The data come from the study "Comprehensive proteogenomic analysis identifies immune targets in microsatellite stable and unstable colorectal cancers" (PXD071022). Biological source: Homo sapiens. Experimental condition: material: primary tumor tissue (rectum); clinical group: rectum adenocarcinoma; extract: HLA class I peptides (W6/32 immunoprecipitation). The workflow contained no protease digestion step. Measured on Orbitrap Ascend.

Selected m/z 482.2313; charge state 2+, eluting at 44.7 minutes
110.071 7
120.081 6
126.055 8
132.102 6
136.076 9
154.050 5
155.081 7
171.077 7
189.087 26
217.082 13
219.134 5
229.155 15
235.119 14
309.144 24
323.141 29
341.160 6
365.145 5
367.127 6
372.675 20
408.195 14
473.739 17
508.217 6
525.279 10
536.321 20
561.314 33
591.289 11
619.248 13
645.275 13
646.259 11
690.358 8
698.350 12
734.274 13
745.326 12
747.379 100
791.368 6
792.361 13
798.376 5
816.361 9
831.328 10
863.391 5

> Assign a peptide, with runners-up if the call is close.
SEGVRPDGF (99%)

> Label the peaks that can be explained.
* 747.38 = y7
* 189.09 = a2
* 217.08 = b2
* 591.29 = y5
* 690.36 = y6
* 120.08 = immonium F
* 798.38 = b8

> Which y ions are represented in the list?
y5, y6 and y7.